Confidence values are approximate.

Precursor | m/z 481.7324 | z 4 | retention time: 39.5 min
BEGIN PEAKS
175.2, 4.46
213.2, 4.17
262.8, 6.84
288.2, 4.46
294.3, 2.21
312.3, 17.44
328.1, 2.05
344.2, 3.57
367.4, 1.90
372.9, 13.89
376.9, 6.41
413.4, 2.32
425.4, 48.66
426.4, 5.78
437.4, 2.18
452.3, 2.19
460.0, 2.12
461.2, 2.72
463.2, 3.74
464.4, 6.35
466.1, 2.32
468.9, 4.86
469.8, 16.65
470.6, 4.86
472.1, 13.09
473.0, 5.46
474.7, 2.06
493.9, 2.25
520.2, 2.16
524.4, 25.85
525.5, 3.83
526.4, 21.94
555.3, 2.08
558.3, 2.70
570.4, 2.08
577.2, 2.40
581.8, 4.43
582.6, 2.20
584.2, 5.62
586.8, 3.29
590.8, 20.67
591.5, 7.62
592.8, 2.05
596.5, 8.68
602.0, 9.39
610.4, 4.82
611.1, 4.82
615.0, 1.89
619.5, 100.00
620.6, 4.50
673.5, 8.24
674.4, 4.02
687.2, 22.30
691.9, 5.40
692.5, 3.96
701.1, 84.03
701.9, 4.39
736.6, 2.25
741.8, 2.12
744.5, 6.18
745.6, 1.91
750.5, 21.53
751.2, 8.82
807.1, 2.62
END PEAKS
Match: HNDRNDADLEGYVIHR
ID confidence: 99%
Alternative assignments: none in contention
Precursor error: +1.1 ppm; Share of listed intensity explained: 66%; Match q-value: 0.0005; Precursor neutral mass: 1922.900 Da
Ion assignments: 619.5 [b11(2+)], 701.1 [b12(2+)], 425.4 [y3], 524.4 [y4], 526.4 [b9(2+)], 750.5 [b13(2+)], 590.8 [b10(2+)], 312.3 [y2], 469.8 [b8(2+)], 372.9 [y6(2+)], 596.5 [y15(3+)], 744.5 [y6], 426.4 [y3+i], 175.2 [y1], 525.5 [y4+i], 493.9 [y8(2+)], 294.3 [y2-H2O], 745.6 [y6+i]

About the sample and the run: Biological source: Magallana gigas. Experimental condition: material: gill mitochondria. Protease for the digest: trypsin. Fragmentation was carried out by CID. Expect fragment mass errors of up to 0.5 m/z.